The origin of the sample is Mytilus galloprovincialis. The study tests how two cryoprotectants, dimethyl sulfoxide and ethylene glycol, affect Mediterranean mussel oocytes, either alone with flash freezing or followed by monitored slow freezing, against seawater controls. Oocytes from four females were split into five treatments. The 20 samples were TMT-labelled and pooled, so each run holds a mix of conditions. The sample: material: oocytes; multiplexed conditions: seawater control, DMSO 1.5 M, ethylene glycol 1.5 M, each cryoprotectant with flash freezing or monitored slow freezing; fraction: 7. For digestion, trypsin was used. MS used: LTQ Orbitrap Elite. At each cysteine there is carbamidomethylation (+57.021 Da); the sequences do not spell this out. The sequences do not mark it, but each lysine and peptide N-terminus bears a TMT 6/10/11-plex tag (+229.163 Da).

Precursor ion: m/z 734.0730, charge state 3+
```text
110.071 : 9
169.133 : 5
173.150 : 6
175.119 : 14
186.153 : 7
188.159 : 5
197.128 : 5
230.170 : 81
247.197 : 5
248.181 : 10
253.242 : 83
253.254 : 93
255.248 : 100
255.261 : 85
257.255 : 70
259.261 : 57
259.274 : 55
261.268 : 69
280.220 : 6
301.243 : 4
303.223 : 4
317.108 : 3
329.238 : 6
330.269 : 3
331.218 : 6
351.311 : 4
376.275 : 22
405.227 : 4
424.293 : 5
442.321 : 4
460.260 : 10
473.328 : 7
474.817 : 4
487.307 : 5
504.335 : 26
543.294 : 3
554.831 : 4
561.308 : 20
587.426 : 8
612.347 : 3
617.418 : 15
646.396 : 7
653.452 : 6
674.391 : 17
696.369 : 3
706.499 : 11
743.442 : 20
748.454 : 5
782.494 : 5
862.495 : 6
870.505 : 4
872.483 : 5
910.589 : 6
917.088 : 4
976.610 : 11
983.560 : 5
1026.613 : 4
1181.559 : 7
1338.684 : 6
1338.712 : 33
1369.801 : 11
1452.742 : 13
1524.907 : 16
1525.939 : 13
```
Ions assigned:
mz,ion
376.28,y1
504.34,y2
617.42,y3
748.45,y4
862.50,y5
587.43,b1
424.29,b3^2
976.61,b4
612.35,b6^2
1338.71,b7
1452.74,b8
487.31,y2-17
706.50,a2
230.17,intact tag
Hits: {"KFLECSDNMIQK": "very likely"}
Mods: only the fixed ones; Monoisotopic mass: 2199.2000 Da; Precursor mass error: -1.3 ppm; Share of listed intensity explained: 21%; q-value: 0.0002; Protein: All-trans-retinol dehydrogenase (NAD+) (MGAL_10B071857, A0A8B6CKL4); Location: 134-145
Probable second peptide in the scan: TETIPVVKEPSVVSVR (3+), giving y1 175.12, b2 460.26, b3 561.31, b4 674.39, y7 743.44, b6 870.51, y8 872.48